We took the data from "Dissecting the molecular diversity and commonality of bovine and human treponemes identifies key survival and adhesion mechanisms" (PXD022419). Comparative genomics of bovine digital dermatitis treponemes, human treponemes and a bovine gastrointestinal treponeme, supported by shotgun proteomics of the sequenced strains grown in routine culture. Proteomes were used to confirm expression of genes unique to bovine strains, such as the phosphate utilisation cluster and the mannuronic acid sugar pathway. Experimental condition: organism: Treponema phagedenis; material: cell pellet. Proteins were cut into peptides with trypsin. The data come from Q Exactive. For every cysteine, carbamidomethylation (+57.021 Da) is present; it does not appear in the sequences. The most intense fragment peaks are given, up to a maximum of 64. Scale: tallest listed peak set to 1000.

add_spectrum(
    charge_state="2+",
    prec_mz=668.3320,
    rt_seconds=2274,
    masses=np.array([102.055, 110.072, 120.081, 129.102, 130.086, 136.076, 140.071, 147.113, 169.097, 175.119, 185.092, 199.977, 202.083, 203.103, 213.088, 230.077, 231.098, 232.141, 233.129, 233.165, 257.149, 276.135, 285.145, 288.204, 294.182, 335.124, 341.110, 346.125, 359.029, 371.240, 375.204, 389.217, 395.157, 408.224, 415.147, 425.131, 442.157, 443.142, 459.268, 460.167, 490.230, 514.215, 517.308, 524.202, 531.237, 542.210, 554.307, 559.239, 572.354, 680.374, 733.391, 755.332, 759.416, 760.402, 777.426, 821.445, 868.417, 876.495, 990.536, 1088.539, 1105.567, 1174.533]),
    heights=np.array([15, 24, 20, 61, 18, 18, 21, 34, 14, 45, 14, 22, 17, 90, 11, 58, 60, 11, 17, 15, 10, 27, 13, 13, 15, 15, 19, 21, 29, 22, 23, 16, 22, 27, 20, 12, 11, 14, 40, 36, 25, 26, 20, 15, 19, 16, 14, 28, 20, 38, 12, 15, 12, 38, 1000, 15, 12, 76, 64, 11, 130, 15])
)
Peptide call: TEN[+0.9840]NVPYTQIR
P(correct): 0.99
Modifications: deamidation on N3
Calculated monoisotopic mass: 1334.6466 Da
Precursor error: +2.1 ppm
From protein: Cache domain protein (TPHV1_210084, A0A0B7GYV9)
Location: 5-15
Measured neutral mass: 1334.649 Da
Order taken from the database: T1-E2, T8-Q9
Peak assignments: [(777.426, "y6"), (1105.567, "y9"), (203.103, "a2"), (876.495, "y7"), (990.536, "y8"), (231.098, "b2"), (230.077, "internal N[+0.9840]N"), (175.119, "y1"), (680.374, "y5"), (760.402, "y6-17"), (460.167, "b4"), (559.239, "b5"), (490.230, "internal PYTQ"), (346.125, "b3"), (517.308, "y4"), (531.237, "a5"), (136.076, "Y immonium"), (202.083, "internal N[+0.9840]N-28"), (542.210, "b5-17"), (389.217, "y6^2"), (102.055, "E immonium"), (443.142, "b4-17"), (288.204, "y2"), (759.416, "y6-18"), (213.088, "b2-18"), (442.157, "b4-18"), (1088.539, "y9-17")]